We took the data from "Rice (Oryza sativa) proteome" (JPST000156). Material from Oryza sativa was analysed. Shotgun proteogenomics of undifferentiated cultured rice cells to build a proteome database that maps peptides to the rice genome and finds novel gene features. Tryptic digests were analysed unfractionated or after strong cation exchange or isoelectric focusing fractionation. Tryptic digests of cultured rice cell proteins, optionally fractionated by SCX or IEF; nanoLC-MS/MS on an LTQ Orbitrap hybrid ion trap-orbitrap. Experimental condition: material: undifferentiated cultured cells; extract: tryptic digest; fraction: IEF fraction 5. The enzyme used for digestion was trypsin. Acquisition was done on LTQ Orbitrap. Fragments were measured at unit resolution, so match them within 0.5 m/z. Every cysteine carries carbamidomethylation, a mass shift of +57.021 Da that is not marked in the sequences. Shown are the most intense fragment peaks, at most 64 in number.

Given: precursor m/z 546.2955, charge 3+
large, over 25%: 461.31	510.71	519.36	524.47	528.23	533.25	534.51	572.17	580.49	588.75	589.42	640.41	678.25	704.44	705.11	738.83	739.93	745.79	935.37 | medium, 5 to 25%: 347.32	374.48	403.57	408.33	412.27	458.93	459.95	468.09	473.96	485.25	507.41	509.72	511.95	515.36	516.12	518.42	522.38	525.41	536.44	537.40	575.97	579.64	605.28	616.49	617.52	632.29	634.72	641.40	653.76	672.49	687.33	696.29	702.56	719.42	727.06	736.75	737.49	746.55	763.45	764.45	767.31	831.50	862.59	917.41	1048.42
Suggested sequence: KNESIFSEIQSQVK
Reliability: firm
Other possibilities: none close
Modifications: none | Formula: C71H117N19O25 | Calculated monoisotopic mass: 1635.8468 Da | Mass error: +10.9 ppm | Explained intensity: 36% | Bond coverage: 9 of 13 | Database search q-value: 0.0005 | Source protein: Mitochondrial outer membrane protein porin 2 (VDAC2, Q6L5I5) | Taxon: Oryza sativa | Neutral mass: 1635.865 Da | Order taken from the database: K1-I5
Peaks accounted for: 374.48 y3, 461.31 y4, 533.25 y9^2, 572.17 b5, 588.75 b10^2, 589.42 y5, 632.29 b11^2, 696.29 b12^2, 702.56 y6, 719.42 b6, 745.79 b13^2, 831.50 y7, 935.37 b8, 1048.42 b9